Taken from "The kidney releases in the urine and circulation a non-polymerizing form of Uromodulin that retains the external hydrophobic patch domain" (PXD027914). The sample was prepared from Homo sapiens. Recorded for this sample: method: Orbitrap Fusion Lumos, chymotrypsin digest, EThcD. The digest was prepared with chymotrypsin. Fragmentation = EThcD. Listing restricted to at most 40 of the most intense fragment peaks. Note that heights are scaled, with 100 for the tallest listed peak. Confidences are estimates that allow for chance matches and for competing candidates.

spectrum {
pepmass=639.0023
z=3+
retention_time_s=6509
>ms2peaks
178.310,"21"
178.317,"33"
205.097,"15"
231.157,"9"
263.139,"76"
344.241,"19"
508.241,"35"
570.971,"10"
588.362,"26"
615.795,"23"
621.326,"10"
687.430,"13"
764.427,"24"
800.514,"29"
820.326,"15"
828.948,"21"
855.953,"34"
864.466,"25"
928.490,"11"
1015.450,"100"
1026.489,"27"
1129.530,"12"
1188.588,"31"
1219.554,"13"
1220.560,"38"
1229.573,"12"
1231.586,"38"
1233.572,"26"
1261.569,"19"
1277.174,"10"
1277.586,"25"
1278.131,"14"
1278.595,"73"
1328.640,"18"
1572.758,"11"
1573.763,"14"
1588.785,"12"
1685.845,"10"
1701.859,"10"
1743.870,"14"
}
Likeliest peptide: RGIFPVLC[Carbamidomethyl]KDPVQEAW 0.99
Modifications: carbamidomethylation on C8
Elemental formula: C88H135N23O23S
Calculated monoisotopic mass: 1913.9822 Da
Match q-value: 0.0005
Protein match: Pyruvate kinase PKM (PKM, P14618)
Protein positions: 467-482
Precursor neutral mass: 1913.985 Da
What each peak is: 205.097: y1; 1588.785: y13; 1701.859: y14; 1229.573: z10; 1328.640: z11; 1572.758: z13; 1685.845: z14; 855.953: b15++; 231.157: c2; 344.241: c3; 588.362: c5; 687.430: c6; 800.514: c7; 764.427: c13++; 828.948: c14++; 864.466: c15++; 1573.763: z13+H; 1743.870: z15+H